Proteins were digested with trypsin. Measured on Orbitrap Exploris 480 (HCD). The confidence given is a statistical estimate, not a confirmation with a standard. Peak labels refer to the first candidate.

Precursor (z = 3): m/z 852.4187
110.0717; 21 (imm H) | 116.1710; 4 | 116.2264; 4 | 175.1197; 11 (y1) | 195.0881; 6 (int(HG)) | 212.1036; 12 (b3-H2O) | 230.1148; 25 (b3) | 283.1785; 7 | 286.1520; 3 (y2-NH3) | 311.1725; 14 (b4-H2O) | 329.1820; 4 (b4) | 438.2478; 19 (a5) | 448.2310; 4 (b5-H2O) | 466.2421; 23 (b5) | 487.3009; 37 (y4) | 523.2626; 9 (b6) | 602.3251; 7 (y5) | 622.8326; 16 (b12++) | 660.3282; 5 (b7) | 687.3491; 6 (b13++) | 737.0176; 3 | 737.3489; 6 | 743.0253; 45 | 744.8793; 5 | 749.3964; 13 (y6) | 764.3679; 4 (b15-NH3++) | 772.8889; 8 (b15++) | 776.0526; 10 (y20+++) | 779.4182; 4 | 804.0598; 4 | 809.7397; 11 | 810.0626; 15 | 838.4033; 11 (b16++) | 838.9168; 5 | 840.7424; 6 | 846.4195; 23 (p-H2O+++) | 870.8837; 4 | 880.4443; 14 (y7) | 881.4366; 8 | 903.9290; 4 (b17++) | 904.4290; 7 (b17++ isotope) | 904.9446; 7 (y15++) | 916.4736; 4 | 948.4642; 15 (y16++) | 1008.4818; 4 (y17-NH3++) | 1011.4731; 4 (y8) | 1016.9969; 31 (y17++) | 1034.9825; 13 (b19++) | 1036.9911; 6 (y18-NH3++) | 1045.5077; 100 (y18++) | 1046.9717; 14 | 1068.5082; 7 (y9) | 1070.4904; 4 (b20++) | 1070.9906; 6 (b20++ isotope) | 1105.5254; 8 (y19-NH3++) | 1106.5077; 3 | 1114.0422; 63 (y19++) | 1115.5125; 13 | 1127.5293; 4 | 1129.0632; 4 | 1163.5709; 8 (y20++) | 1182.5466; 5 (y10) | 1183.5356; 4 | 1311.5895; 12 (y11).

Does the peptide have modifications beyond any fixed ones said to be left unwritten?
None to report.

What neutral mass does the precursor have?
2554.234 Da, found by subtracting 1.00728 from the m/z and multiplying the difference by 3.

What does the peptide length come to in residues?
The peptide is 23 residues long.

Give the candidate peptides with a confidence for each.
* GATVHGHSLRLDENGMMFDALQR 0.99